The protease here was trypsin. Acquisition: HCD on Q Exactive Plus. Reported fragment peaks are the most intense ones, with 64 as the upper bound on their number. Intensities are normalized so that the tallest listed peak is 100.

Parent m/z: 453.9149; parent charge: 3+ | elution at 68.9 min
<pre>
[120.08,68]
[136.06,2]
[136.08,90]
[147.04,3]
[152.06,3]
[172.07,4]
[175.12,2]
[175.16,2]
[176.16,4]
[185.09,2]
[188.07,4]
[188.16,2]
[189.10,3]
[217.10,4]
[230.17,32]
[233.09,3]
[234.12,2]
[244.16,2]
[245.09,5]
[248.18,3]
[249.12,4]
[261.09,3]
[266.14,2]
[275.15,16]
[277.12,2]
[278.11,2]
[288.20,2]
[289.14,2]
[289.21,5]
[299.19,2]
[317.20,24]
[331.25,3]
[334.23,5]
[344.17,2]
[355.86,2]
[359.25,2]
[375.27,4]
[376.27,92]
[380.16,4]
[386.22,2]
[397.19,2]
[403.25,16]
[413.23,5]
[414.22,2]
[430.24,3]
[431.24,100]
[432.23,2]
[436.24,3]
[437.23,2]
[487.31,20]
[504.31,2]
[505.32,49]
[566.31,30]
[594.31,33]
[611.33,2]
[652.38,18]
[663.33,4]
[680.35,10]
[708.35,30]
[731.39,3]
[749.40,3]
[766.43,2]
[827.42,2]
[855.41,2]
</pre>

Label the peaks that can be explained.
376.27,y1
505.32,y2
652.38,y3
766.43,y4
317.20,b1
431.24,b2
594.31,b3
708.35,b4
855.41,b5
359.25,y1-NH3
487.31,y2-H2O
244.16,y2-H2O^2
749.40,y4-NH3
413.23,b2-H2O
414.22,b2-NH3
289.21,a1
403.25,a2
566.31,a3
680.35,a4
827.42,a5
249.12,int. FE-CO
277.12,int. FE
278.11,int. NY
120.08,Imm-F
136.08,Imm-Y
230.17,tag ion

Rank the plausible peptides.
[TMT6plex]-SNYNFEK[TMT6plex]
Confidence: 0.99

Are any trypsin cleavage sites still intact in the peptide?
There are none.

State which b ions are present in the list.
b1, b2, b3, b4 and b5.